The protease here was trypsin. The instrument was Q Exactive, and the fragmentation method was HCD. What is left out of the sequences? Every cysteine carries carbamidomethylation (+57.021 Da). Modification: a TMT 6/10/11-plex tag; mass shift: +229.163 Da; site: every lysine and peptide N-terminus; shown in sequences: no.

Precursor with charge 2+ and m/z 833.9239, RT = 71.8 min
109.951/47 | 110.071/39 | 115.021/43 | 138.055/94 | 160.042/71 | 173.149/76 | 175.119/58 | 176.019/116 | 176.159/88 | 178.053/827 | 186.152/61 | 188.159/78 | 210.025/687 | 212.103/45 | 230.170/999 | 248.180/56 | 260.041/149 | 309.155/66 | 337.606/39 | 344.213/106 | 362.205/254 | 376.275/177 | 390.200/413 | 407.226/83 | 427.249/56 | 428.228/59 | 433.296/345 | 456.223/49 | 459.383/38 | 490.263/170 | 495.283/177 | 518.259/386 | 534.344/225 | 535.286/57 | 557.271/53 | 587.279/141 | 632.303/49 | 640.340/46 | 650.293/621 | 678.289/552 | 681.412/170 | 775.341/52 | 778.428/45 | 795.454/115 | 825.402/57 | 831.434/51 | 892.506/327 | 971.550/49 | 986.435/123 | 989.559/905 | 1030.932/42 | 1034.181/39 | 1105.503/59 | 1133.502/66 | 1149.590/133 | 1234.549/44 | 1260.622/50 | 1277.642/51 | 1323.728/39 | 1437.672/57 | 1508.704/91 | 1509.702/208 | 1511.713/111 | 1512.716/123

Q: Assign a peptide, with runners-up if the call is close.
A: CQCPPNFTGK
Estimated probability: 99%
Other contenders: none

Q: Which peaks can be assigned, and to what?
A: 230.170 (intact tag); 989.559 (y7); 650.293 (a3); 678.289 (b3); 390.200 (b1); 518.259 (b2); 433.296 (y2); 892.506 (y6); 362.205 (a1); 534.344 (y3); 495.283 (y7^2); 376.275 (y1); 681.412 (y4); 490.263 (a2); 1149.590 (y8); 986.435 (b6); 795.454 (y5); 1133.502 (b7); 309.155 (internal PPN); 1105.503 (a7); 557.271 (internal PPNFT); 775.341 (b4); 1277.642 (y9); 1260.622 (y9-NH3); 456.223 (internal PPNF); 971.550 (y7-H2O); 212.103 (internal PN); 778.428 (y5-NH3); 1234.549 (b8)

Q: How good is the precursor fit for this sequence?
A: Compared with the calculated m/z (833.9259), the error amounts to -2.4 ppm.

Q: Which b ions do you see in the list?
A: b1, b2, b3, b4, b6, b7 and b8.